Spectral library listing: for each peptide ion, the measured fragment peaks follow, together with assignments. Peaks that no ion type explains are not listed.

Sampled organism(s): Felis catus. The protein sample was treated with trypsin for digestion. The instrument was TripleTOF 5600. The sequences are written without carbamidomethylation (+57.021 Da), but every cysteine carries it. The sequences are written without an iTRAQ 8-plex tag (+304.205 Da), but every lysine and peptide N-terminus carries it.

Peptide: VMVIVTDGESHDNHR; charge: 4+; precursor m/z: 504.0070
104.055	5	Imm-M
110.072	23	Imm-H
175.120	24	y1
185.165	12	int. VI-CO
213.162	5	int. VI
217.085	8	int. TD
305.212	14	tag ion
312.181	6	y2
376.290	11	a1
404.277	100	b1
409.189	6	y3-NH3
426.221	25	y3
507.317	6	a2
524.221	7	y4-NH3
535.316	47	b2
541.253	13	y4
634.385	24	b3
678.303	17	y5
765.342	16	y6
894.385	5	y7
934.385	4	y8-NH3
951.421	13	y8
1167.458	10	y10
Probability correct: 0.99